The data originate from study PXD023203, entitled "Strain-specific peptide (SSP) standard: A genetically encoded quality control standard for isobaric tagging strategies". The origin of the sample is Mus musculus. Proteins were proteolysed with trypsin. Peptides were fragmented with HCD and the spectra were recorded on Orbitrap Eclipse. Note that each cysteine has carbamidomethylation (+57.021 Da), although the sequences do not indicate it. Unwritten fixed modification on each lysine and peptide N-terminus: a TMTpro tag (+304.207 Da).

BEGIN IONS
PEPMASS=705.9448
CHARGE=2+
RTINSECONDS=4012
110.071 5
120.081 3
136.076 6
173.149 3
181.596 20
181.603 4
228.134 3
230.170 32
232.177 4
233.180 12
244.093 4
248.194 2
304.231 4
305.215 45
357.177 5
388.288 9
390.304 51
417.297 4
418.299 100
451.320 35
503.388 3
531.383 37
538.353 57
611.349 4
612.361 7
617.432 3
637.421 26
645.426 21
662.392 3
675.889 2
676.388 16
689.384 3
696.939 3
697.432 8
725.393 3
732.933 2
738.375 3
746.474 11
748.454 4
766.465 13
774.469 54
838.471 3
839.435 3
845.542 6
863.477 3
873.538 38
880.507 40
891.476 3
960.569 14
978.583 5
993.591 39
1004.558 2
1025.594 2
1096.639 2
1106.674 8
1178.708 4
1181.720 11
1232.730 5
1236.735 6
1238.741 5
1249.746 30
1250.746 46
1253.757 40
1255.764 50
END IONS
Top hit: IINEVSK
Assignment confidence: very high
Modifications: only the fixed ones
Intensity explained: 62%
Backbone bonds with an ion: 6 of 6
Organism: Mus musculus
Order not shown by the fragments: none
Labelled peaks: int IN = 228.134, int NE = 244.093, whole tag = 305.215, int INE = 357.177, a1 = 390.304, b1 = 418.299, y1 = 451.320, a2 = 503.388, b2 = 531.383, y2 = 538.353, a3 = 617.432, y3 = 637.421, b3 = 645.426, prec-H2O++ = 696.939, prec-NH3++ = 697.432, a4 = 746.474, y4-H2O = 748.454, y4 = 766.465, b4 = 774.469, a5 = 845.542, y5-NH3 = 863.477, b5 = 873.538, y5 = 880.507, b6 = 960.569, y6 = 993.591